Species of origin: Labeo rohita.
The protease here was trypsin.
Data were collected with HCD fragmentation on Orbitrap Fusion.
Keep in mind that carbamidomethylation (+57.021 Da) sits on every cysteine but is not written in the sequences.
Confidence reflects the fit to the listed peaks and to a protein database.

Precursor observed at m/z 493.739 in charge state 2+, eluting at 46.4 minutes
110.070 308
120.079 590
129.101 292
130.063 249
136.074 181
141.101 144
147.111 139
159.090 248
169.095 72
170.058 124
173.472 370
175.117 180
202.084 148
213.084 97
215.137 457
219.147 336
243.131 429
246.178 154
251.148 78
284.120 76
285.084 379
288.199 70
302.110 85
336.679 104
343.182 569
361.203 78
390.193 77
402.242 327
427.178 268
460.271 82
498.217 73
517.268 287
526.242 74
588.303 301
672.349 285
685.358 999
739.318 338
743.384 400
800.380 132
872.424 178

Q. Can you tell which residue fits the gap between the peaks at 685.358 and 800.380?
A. The step is 115.022; aspartate (D) has residue mass 115.027 and matches it.

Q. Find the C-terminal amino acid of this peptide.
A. Arginine (R).

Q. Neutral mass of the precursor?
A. Computed: 985.463 Da. Method: (m/z − 1.00728) × 2.

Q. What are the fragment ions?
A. {"y1": 175.117, "y4": 402.242, "y5": 517.268, "y6": 588.303, "y7": 685.358, "y7 2+": 343.182, "y8": 800.380, "b2": 302.110, "internal DPA": 284.120, "Imm-W": 159.090}

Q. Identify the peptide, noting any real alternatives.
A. {"WDPADGAVR": 0.99}
Likely interfering peptide: IEAPDVDVK (2+), giving y1 147.111, b2 243.131, y2 246.178, y3 361.203, y4 460.271, b5 526.242, y6 672.349, y7 743.384, y8 872.424